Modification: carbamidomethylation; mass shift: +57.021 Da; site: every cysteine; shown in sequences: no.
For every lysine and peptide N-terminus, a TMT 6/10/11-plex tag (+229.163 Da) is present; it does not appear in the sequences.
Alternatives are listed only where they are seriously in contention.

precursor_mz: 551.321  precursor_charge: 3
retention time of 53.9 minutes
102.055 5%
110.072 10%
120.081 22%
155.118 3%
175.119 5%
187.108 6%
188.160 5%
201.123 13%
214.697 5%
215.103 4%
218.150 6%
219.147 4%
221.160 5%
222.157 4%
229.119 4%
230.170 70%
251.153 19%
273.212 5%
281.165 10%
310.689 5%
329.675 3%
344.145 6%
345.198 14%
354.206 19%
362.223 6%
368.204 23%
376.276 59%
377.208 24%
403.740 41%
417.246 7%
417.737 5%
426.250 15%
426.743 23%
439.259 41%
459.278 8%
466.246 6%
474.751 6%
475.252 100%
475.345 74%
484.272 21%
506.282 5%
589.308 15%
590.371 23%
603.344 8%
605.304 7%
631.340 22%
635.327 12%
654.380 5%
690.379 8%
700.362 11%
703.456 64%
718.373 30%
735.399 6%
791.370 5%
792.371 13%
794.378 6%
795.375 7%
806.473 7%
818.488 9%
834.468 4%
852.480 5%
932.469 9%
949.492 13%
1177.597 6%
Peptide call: DRFSVN(deam)LDVK - 0.99
Share of listed intensity explained: 66%
Bond coverage: 8 of 9
Protein match: Alpha-crystallin B chain (Cryab, P23927)
Position in protein: 73-82
Taxon: Mus musculus
Explained peaks:
102.055 5% [unassigned]
110.072 10% [unassigned]
120.081 22% [imm F]
155.118 3% [unassigned]
175.119 5% [unassigned]
187.108 6% [int. SV]
188.160 5% [unassigned]
201.123 13% [int. N(deam)L-CO]
214.697 5% [unassigned]
215.103 4% [int. VN(deam)]
218.150 6% [unassigned]
219.147 4% [unassigned]
221.160 5% [unassigned]
222.157 4% [unassigned]
229.119 4% [int. N(deam)L]
230.170 70% [cleaved tag]
251.153 19% [b2²⁺]
273.212 5% [unassigned]
281.165 10% [unassigned]
310.689 5% [unassigned]
329.675 3% [unassigned]
344.145 6% [int. N(deam)LD]
345.198 14% [b1]
354.206 19% [unassigned]
362.223 6% [unassigned]
368.204 23% [b4²⁺]
376.276 59% [y1]
377.208 24% [unassigned]
403.740 41% [unassigned]
417.246 7% [unassigned]
417.737 5% [b5²⁺]
426.250 15% [unassigned]
426.743 23% [unassigned]
439.259 41% [unassigned]
459.278 8% [y6²⁺]
466.246 6% [b6-H2O²⁺]
474.751 6% [unassigned]
475.252 100% [b6²⁺]
475.345 74% [y2]
484.272 21% [b2-NH3]
506.282 5% [unassigned]
589.308 15% [b8²⁺]
590.371 23% [y3]
603.344 8% [unassigned]
605.304 7% [unassigned]
631.340 22% [b3-NH3]
635.327 12% [unassigned]
654.380 5% [y9²⁺]
690.379 8% [unassigned]
700.362 11% [unassigned]
703.456 64% [y4]
718.373 30% [b4-NH3]
735.399 6% [b4]
791.370 5% [unassigned]
792.371 13% [unassigned]
794.378 6% [unassigned]
795.375 7% [unassigned]
806.473 7% [a5]
818.488 9% [y5]
834.468 4% [b5]
852.480 5% [unassigned]
932.469 9% [b6-NH3]
949.492 13% [b6]
1177.597 6% [b8]

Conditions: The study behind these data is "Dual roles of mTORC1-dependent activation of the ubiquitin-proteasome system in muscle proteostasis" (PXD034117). organism=Mus musculus. Sample conditions: material: skeletal muscle. The proteins underwent trypsin digestion. Instrument | Q Exactive HF.